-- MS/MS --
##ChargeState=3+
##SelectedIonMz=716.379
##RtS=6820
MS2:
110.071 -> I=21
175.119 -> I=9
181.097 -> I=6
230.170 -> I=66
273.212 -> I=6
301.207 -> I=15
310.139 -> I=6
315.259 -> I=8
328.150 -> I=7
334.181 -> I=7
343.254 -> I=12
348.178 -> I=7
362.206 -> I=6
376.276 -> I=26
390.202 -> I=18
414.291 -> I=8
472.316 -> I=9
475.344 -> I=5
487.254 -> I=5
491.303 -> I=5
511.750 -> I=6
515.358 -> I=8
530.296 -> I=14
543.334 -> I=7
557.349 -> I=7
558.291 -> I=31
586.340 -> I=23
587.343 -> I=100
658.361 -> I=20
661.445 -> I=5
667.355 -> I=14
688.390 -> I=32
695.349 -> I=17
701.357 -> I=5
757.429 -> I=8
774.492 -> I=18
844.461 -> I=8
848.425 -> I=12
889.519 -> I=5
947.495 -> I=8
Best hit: (+229.16)-VLDAESMHDC(+57.02)VSVVK(+229.16) [highly likely]
Modifications: a TMT 6/10/11-plex tag on the N-terminus, carbamidomethylation on C10 and a TMT 6/10/11-plex tag on K15
Formula: C86[13C]8H157N21[15N]2O29S2
Explained intensity: 24%
Backbone bonds with an ion: 6 of 14
What each peak is: 376.276 = y1, 475.344 = y2, 661.445 = y4, 557.349 = b3, 757.429 = b5, 844.461 = b6, 110.071 = Imm-H, 230.170 = tag ion

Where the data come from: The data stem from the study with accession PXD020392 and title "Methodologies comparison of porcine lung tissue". The specimen is from Sus scrofa domesticus. Conditions of this sample: material: lung tissue; tmt mix: control and hydrogen sulfide inhalation lung samples; fraction: fraction 4. Peptides were generated by digestion with trypsin. MS instrument: Orbitrap Fusion Lumos | fragmentation: HCD.